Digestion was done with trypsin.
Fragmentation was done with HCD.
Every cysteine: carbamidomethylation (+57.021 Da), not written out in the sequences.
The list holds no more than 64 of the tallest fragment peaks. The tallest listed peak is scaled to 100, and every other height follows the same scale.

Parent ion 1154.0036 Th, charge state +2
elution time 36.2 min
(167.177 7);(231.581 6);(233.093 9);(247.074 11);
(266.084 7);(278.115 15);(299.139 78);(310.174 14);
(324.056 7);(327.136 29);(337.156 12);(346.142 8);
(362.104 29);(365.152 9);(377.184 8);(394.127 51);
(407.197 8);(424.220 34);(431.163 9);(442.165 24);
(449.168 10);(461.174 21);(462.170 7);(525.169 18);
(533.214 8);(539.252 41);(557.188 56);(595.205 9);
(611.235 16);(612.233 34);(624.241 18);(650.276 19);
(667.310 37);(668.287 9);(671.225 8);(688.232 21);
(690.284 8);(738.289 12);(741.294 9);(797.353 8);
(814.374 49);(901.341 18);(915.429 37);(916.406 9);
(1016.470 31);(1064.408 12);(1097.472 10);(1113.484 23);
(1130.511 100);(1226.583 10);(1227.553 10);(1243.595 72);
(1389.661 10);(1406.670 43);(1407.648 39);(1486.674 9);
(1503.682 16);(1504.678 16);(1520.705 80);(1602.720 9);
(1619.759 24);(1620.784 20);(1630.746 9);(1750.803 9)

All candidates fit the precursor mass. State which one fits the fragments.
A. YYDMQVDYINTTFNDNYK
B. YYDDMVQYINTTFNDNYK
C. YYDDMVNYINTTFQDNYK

Choice C, YYDDMVNYINTTFQDNYK.

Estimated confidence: very high
Assignments: int DM at 247.074, int NY at 278.115, a2 at 299.139, y2 at 310.174, b2 at 327.136, int DMV at 346.142, int DDM at 362.104, int VNY at 377.184, int YDD at 394.127, y3-NH3 at 407.197, y3 at 424.220, b3 at 442.165, int DDMV at 461.174, int YDDM at 525.169, y4 at 539.252, b4 at 557.188, y5-NH3 at 650.276, y5 at 667.310, b5 at 688.232, y6-NH3 at 797.353, y6 at 814.374, b7 at 901.341, y7 at 915.429, y8 at 1016.470, b8 at 1064.408, y9-NH3 at 1113.484, y9 at 1130.511, y10-NH3 at 1226.583, y10 at 1243.595, y11 at 1406.670, y12-NH3 at 1503.682, y12-NH3 13C at 1504.678, y12 at 1520.705, y13-NH3 at 1602.720, y13 at 1619.759, y14 at 1750.803